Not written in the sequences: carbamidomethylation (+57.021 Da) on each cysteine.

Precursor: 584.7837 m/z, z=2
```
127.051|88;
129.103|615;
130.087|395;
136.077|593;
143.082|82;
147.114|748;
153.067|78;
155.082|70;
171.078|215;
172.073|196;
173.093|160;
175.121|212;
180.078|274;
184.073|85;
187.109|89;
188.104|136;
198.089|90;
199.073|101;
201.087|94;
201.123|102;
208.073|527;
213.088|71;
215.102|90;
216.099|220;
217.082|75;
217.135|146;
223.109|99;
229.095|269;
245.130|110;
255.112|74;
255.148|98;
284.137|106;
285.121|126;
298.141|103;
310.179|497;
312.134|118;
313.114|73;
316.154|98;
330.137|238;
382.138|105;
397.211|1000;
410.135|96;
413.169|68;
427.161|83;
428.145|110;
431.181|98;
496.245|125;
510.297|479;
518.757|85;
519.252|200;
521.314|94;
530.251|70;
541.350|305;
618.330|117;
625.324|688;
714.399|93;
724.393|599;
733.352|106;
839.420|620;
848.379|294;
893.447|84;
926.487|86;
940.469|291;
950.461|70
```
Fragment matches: 129.103 (y(1)-H2O), 130.087 (y(1)-NH3), 136.077 (immonium Y), 147.114 (y(1)), 172.073 (int GN), 187.109 (int DV-CO), 188.104 (int NT-CO), 198.089 (int NT-H2O), 199.073 (int TD-H2O), 201.123 (int IS), 215.102 (int DV), 216.099 (int NT), 217.082 (int TD), 229.095 (b(3)), 298.141 (int TDV-H2O), 310.179 (y(2)), 312.134 (b(4)-H2O), 313.114 (b(4)-NH3), 316.154 (int TDV), 397.211 (y(3)), 427.161 (b(5)-H2O), 428.145 (b(5)-NH3), 431.181 (int TDVD), 510.297 (y(4)), 518.757 (y(9)-H2O(2+)), 519.252 (y(9)-NH3(2+)), 625.324 (y(5)), 724.393 (y(6)), 839.420 (y(7)), 940.469 (y(8))
Candidate: GGNTDVDISYK [near certain, 99%]
Modified residues: none | Elemental formula: C49H77N13O20 | Calculated mass: 1167.5408 Da | Error: +10.3 ppm | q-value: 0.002

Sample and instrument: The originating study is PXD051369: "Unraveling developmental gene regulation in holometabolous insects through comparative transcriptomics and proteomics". This sample is of Bombyx mori origin. The protease here was trypsin. Run on Orbitrap Exploris 480, fragmented with HCD.